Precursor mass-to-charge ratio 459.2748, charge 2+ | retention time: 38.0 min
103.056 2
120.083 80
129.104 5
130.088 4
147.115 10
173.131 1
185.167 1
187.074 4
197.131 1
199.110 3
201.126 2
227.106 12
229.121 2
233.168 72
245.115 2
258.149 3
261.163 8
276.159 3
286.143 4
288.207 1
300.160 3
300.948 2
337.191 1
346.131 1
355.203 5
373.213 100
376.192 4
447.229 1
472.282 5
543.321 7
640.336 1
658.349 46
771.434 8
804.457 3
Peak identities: [(147.115, "y1 +K"), (804.457, "y7"), (201.126, "b2 +IS"), (771.434, "b7"), (130.088, "y1-NH3"), (173.131, "a2")]
Best match: ISQIDLTK
Certainty: 0.60
Runners-up: none found
Precursor neutral mass: 916.535 Da

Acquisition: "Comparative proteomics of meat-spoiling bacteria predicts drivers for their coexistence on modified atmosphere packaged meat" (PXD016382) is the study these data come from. Experimental condition: material: bacterial cells; medium: meat simulation medium; time: exponential growth phase. Protein digestion was performed with trypsin. Instrument: Q Exactive HF-X (fragmentation by HCD).